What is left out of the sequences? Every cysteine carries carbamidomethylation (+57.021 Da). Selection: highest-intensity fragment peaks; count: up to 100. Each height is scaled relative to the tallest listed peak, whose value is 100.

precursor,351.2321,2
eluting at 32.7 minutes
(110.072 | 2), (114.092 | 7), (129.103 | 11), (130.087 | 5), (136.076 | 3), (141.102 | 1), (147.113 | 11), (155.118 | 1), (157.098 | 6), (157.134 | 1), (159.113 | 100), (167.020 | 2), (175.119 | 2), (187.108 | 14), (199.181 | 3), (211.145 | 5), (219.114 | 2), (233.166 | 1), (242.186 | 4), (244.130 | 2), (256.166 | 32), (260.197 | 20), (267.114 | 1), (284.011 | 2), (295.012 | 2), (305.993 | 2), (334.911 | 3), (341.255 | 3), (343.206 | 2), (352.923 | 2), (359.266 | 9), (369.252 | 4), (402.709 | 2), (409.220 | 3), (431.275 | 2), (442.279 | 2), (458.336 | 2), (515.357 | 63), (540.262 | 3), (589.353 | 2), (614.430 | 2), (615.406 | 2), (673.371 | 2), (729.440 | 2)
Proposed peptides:
1. SVGVVLK	confident
Modifications: none
Formula: C32H60N8O9
Calculated monoisotopic mass: 700.4483 Da
Error: +1.9 ppm
Organism: Homo sapiens
Stretches of unproven order: none
Fragment ions:
m/z 147.113: y_1+
m/z 260.197: y_2+
m/z 359.266: y_3+
m/z 458.336: y_4+
m/z 515.357: y_5+
m/z 614.430: y_6+
m/z 187.108: b_2+
m/z 244.130: b_3+
m/z 129.103: y_1-H2O+
m/z 130.087: y_1-NH3+
m/z 242.186: y_2-H2O+
m/z 341.255: y_3-H2O+
m/z 159.113: a_2+
m/z 157.098: internal-VG
m/z 256.166: internal-VGV
m/z 369.252: internal-GVVL

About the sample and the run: This sample is of Homo sapiens origin. The proteins were cleaved with trypsin. Fragmented using HCD.